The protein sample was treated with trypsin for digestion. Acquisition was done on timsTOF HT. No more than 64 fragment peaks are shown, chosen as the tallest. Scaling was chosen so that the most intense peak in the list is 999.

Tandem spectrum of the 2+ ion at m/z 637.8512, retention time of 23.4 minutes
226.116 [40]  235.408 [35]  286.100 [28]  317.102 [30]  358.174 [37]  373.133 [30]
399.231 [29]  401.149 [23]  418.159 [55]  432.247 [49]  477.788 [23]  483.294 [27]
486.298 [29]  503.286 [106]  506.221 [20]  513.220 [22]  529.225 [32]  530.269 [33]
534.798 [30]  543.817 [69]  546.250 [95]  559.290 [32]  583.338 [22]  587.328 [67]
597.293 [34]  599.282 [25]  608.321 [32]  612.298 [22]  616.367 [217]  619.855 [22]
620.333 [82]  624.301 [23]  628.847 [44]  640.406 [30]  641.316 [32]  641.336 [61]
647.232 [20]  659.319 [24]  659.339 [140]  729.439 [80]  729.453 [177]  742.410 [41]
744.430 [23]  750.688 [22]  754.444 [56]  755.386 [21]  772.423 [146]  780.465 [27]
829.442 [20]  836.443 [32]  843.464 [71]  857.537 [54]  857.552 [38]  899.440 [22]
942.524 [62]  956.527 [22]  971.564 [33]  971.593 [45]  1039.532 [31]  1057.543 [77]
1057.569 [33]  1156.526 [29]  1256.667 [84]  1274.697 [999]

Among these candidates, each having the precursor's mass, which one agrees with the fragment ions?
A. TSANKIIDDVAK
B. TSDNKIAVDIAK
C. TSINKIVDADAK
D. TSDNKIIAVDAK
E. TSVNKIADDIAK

Answer: D, TSDNKIIAVDAK. Compare the matched b and y ions: 5 for A, 12 for B, 4 for C, 16 for D and 4 for E.

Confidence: 0.99
Matched peaks: 286.100 b3-H2O, 358.174 internal DNK, 418.159 b4, 432.247 y4, 477.788 y9-NH3^2, 486.298 y9^2, 503.286 y5, 529.225 b5-NH3, 534.798 y10-H2O^2, 543.817 y10^2, 546.250 b5, 587.328 y11^2, 616.367 y6, 628.847 precursor-H2O^2, 641.316 b6-H2O, 659.339 b6, 729.453 y7, 744.430 a7, 755.386 b7-NH3, 772.423 b7, 843.464 b8, 857.552 y8, 942.524 b9, 971.593 y9, 1039.532 b10-H2O, 1057.543 b10, 1274.697 precursor